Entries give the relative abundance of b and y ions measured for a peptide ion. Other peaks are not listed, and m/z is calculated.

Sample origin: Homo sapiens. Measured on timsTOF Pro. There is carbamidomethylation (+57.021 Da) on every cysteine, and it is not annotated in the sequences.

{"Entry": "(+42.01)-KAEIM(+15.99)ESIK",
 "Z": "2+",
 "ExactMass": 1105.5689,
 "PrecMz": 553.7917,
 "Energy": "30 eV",
 "peak_list": [[347.23,49,"y3+"],[484.28,100,"b4+"],[623.31,71,"y5+"],[736.39,95,"y6+"],[760.35,78,"b6+"],[936.47,69,"y8+"],[960.47,85,"b8+"]]}

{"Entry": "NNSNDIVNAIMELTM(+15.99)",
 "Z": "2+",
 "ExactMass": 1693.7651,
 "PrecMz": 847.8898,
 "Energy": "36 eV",
 "peak_list": [[229.09,78,"b2+"],[267.10,100,"y2+"],[380.18,58,"y3+"],[430.17,26,"b4+"],[509.23,29,"y4+"],[545.20,37,"b5+"],[640.27,89,"y5+"],[658.28,44,"b6+"],[753.35,61,"y6+"],[757.35,60,"b7+"],[824.39,52,"y7+"],[871.39,71,"b8+"],[938.43,50,"y8+"],[942.43,66,"b9+"],[1037.50,71,"y9+"],[1055.51,43,"b10+"],[1150.58,32,"y10+"],[1265.61,58,"y11+"],[1315.59,29,"b12+"],[1379.65,28,"y12+"],[1428.68,12,"b13+"]]}

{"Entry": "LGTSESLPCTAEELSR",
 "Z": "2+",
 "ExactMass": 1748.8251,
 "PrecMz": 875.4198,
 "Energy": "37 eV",
 "peak_list": [[359.19,72,"b4+"],[488.24,81,"b5+"],[504.28,71,"y4+"],[575.27,64,"b6+"],[633.32,100,"y5+"],[688.35,92,"b7+"],[704.36,65,"y6+"],[805.41,38,"y7+"],[965.44,34,"y8+"],[1062.49,55,"y9+"],[1246.56,8,"b12+"],[1262.60,58,"y11+"],[1391.65,10,"y12+"]]}

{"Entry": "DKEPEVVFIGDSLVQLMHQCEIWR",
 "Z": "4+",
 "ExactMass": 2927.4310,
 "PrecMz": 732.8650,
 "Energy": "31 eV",
 "peak_list": [[349.67,95,"b6++"],[373.17,45,"b3+"],[472.74,90,"b8++"],[474.28,45,"y3+"],[529.28,64,"b9++"],[557.79,34,"b10++"],[580.26,48,"y8++"],[599.27,55,"b5+"],[636.80,95,"y9++"],[658.82,81,"b12++"],[698.34,39,"b6+"],[700.83,55,"y10++"],[750.37,100,"y11++"],[763.36,46,"y5+"],[797.40,41,"b7+"],[806.91,55,"y12++"],[828.93,63,"b15++"],[850.42,66,"y13++"],[891.41,15,"y6+"],[907.94,92,"y14++"],[936.45,68,"y15++"],[944.47,42,"b8+"],[992.99,45,"y16++"],[1028.47,6,"y7+"],[1057.56,25,"b9+"],[1066.52,34,"y17++"],[1159.51,50,"y8+"]]}

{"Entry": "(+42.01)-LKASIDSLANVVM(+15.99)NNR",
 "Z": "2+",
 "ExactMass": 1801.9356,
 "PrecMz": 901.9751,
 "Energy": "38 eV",
 "peak_list": [[289.16,60,"y2+"],[403.20,100,"y3+"],[550.24,39,"y4+"],[748.38,52,"y6+"],[862.42,94,"y7+"],[941.53,90,"b9+"]]}

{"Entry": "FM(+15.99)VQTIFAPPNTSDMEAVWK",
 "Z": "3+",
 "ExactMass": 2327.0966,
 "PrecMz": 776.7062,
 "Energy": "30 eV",
 "peak_list": [[295.11,11,"b2+"],[333.19,16,"y2+"],[382.19,21,"y6++"],[394.18,21,"b3+"],[503.30,17,"y4+"],[522.24,20,"b4+"],[533.75,2,"y9++"],[623.29,22,"b5+"],[639.30,22,"y11++"],[687.82,100,"y12++"],[723.34,22,"y13++"],[736.37,25,"b6+"],[763.38,24,"y6+"],[796.87,29,"y14++"],[853.42,13,"y15++"],[878.41,5,"y7+"],[883.44,15,"b7+"],[954.48,31,"b8+"],[965.44,18,"y8+"],[1066.49,8,"y9+"],[1180.53,12,"y10+"],[1277.58,13,"y11+"],[1374.64,2,"y12+"]]}

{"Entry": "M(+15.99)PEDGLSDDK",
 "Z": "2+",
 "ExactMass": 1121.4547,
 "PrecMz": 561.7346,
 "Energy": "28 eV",
 "peak_list": [[245.10,51,"b2+"],[262.14,59,"y2+"],[374.14,62,"b3+"],[377.17,70,"y3+"],[464.20,38,"y4+"],[489.16,31,"b4+"],[546.19,28,"b5+"],[577.28,48,"y5+"],[634.30,86,"y6+"],[659.27,48,"b6+"],[749.33,49,"y7+"],[861.33,38,"b8+"],[878.37,45,"y8+"],[975.43,100,"y9+"],[976.36,23,"b9+"]]}

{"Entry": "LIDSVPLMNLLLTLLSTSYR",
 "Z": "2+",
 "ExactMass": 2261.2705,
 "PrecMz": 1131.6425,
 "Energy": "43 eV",
 "peak_list": [[342.20,100,"b3+"],[429.23,55,"b4+"],[528.30,86,"b5+"],[613.29,68,"y5+"],[869.48,52,"b8+"],[1393.80,55,"y12+"]]}

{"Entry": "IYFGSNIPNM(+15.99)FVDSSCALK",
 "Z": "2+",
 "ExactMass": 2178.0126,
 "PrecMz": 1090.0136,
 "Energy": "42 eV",
 "peak_list": [[491.26,100,"y4+"],[665.33,98,"y6+"],[682.32,61,"b6+"],[780.36,77,"y7+"],[795.40,62,"b7+"],[879.42,57,"y8+"],[1026.49,29,"y9+"],[1384.62,93,"y12+"]]}